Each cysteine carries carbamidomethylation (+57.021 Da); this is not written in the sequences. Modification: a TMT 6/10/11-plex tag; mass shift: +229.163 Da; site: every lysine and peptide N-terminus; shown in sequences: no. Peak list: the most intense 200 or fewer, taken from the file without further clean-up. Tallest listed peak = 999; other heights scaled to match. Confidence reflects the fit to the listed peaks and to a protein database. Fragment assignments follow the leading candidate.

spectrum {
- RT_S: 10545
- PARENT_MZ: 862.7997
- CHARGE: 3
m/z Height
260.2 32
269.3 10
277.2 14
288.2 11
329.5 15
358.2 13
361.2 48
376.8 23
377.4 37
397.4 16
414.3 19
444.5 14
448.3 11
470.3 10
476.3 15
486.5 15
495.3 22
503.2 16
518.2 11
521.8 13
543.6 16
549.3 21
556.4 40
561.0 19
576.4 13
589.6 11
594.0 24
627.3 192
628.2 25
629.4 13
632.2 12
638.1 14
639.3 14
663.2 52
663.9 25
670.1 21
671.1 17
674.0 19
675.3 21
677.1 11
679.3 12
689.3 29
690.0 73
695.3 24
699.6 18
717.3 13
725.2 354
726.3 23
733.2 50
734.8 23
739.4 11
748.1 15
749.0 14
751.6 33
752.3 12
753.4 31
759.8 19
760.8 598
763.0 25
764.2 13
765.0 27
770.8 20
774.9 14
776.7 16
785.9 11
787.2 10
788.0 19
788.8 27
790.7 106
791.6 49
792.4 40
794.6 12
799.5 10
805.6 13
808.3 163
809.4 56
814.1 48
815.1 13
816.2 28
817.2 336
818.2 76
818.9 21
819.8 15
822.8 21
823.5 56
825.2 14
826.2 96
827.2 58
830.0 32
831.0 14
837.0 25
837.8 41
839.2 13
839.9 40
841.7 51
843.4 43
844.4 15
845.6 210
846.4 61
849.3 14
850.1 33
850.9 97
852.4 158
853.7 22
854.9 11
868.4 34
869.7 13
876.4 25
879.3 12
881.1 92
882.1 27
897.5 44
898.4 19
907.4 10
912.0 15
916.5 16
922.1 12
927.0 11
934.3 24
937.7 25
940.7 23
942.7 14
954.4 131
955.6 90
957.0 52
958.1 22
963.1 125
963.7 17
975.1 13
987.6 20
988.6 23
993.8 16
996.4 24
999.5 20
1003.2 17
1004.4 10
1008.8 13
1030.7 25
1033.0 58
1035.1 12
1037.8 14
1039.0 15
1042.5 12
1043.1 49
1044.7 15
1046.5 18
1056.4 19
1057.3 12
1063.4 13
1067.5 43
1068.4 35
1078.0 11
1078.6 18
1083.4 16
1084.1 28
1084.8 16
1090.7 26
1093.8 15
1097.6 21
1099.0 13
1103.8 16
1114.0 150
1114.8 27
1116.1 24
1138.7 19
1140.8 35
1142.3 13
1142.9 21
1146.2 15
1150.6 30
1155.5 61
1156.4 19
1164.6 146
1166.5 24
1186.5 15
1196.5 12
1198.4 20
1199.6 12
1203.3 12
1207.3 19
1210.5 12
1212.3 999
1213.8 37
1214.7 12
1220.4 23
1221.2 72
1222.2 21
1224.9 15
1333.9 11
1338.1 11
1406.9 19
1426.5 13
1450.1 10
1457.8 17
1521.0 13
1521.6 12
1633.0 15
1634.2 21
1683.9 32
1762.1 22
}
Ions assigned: 260.2 y2, 361.2 y3, 663.2 y6, 826.2 y7, 897.5 y8, 954.4 y9, 1067.5 y10, 556.4 b4, 627.3 b5, 868.4 b8, 725.2 b14++, 760.8 b15++, 817.2 b16++, 845.6 b17++, 881.1 b18++, 1114.0 b22++, 1164.6 b23++, 850.9 y17-H2O++, 808.3 y7-H2O or b16-H2O++, 628.2 b5 iso1, 827.2 y7 iso1, 898.4 y8 iso1, 955.6 y9 iso1, 1068.4 y10 iso1
ID: ALAAAPGSPALDLAALGAYCAATIQ
Confidence: good, 90%
Modifications: only the fixed ones | Explained intensity: 38% | Cleavages seen: 11 of 24 | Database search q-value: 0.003 | Protein match: Narbonolide/10-deoxymethynolide synthase PikA1 (PAPYR_8948, A0ABQ8U9J5) | Taxon: Paratrimastix pyriformis | Specificity: one end was not made by the enzyme

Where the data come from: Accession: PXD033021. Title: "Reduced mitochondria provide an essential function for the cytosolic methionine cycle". Species of origin: Paratrimastix pyriformis. Conditions of this sample: material: cells; tmt channels: differential centrifugation subcellular fractions (LOPIT). Protease for the digest: trypsin. Precursors were fragmented using CID; instrument: Orbitrap Fusion. Fragment masses are of low resolution, good to about 0.5 m/z.